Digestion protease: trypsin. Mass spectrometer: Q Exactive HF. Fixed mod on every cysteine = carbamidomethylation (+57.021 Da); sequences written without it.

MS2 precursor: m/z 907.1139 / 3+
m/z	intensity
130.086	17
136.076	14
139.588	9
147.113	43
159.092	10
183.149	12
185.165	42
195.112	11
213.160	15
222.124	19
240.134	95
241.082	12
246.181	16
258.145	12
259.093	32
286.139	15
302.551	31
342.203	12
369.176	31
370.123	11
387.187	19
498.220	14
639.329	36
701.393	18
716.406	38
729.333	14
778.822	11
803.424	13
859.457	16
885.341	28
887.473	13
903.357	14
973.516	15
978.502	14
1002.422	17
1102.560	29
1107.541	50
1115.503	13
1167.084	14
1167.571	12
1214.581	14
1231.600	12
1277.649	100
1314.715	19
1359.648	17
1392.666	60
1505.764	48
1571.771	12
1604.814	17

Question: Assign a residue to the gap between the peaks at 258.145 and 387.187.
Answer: Subtraction gives 129.042, which matches the residue mass of glutamate (E) (129.043).

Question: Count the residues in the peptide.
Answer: Residues: 23.

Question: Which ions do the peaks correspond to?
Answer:
m/z 147.11: y1 +K
m/z 246.18: y2 +V
m/z 716.41: y6
m/z 978.50: y8 +FD
m/z 1107.54: y9 +E
m/z 1277.65: y11 +GI
m/z 639.33: y11^2
m/z 1392.67: y12 +D
m/z 1505.76: y13 +I
m/z 1604.81: y14 +V
m/z 859.46: y15^2 +L
m/z 973.52: y17^2 +EV
m/z 1102.56: y19^2 +EE
m/z 1167.08: y20^2 +E
m/z 1231.60: y21^2 +E
m/z 258.15: b2 +EK
m/z 387.19: b3 +E
m/z 903.36: b7
m/z 1002.42: b8 +V
m/z 1115.50: b9 +L
m/z 1214.58: b10 +V
m/z 130.09: y1-NH3
m/z 240.13: b2-H2O
m/z 369.18: b3-H2O
m/z 498.22: b4-H2O
m/z 885.34: b7-H2O
m/z 185.17: internal VL-CO
m/z 213.16: internal VL
m/z 241.08: internal EE-H2O
m/z 259.09: internal EE
m/z 286.14: internal IDG
m/z 342.20: internal EVL

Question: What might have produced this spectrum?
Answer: {"EKEEEEEVLVIDGIEFDRNEAVK": "99%"}

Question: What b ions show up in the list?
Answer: b2, b3, b7, b8, b9 and b10.